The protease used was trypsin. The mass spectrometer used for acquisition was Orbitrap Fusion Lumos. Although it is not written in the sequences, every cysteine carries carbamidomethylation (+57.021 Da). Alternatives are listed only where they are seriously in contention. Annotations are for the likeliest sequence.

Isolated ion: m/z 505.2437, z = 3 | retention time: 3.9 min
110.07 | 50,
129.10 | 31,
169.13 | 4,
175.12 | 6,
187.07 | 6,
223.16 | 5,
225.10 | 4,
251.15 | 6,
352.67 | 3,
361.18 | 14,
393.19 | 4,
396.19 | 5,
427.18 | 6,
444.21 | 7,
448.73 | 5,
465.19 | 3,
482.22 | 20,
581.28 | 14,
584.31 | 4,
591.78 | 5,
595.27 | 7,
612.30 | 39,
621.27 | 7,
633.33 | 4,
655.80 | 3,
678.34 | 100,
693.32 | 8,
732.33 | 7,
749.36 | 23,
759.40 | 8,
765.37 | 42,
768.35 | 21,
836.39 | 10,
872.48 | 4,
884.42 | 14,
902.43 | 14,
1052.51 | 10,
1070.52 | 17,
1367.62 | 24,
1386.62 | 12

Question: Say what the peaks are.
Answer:
immonium H	110.07
y1+	175.12
int. GE	187.07
int. HS	225.10
int. PAHS	393.19
b4-NH3+	427.18
b4+	444.21
y3-NH3+	465.19
y3+	482.22
y4+	581.28
b6-NH3+	595.27
b6+	612.30
y11-H2O++	655.80
y5+	678.34
y12++	693.32
b7-NH3+	732.33
b7+	749.36
y6+	765.37
b8+	836.39
y7-H2O+	884.42
y7+	902.43
y9-H2O+	1052.51
y9+	1070.52
y12-H2O+	1367.62

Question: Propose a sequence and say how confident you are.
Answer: KGEEPAHSPVFCR
Reliability: 99%
Lower-ranked matches: none

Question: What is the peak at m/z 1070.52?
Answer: m/z 1070.52, ion y9+, the last 9 residues (PAHSPVFCR), charge 1+.